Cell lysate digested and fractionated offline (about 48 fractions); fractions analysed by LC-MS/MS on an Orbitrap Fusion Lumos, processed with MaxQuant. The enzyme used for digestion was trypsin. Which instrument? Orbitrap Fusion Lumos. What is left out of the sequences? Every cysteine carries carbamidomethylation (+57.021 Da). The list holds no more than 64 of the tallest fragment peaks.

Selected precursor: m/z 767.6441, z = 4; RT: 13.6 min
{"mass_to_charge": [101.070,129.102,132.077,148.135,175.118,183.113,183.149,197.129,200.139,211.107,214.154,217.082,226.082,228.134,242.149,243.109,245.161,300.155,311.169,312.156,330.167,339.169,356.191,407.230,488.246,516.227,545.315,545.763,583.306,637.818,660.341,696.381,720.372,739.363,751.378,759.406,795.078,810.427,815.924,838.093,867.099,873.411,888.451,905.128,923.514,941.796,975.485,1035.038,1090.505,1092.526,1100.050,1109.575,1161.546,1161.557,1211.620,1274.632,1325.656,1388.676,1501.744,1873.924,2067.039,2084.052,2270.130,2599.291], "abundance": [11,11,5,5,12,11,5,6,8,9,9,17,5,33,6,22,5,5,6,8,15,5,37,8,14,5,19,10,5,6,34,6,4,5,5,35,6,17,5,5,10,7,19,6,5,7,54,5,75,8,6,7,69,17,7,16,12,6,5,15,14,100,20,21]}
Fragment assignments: 175.118 y(1) +R, 545.315 y(4) +NQK, 660.341 y(5) +D, 759.406 y(6) +V, 888.451 y(7) +E, 975.485 y(8) +S, 488.246 y(8)++, 1090.505 y(9) +D, 545.763 y(9)++, 1161.546 y(10) +A, 1274.632 y(11) +L, 637.818 y(11)++, 1388.676 y(12) +N, 1501.744 y(13) +L, 751.378 y(13)++, 873.411 y(15)++ +DE, 1873.924 y(16) +K, 2084.052 y(18) +PL, 1100.050 y(19)++ +D, 2270.130 y(20) +A, 795.078 y(21)+++ +L, 838.093 y(22)+++ +E, 2599.291 y(23) +S, 867.099 y(23)+++, 228.134 b(2) +IN, 356.191 b(3) +Q, 2067.039 y(18)-NH3, 211.107 b(2)-NH3, 339.169 b(3)-NH3, 200.139 a(2), 214.154 QL-CO internal, 217.082 SE internal, 242.149 QL internal, 243.109 NQ internal, 300.155 LAD internal, 312.156 LSE-H2O internal, 330.167 LSE internal, 583.306 PLKDE internal, 101.070 Imm-Q
Ranking:
1. INQLSELADPLKDELNLADSEVDNQKR (99%)
Modifications: none; Elemental formula: C129H215N37O49; Monoisotopic mass: 3066.5469 Da; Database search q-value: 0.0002; Order taken from the database: I1-N2, P10-L11, D13-E14, N24-K26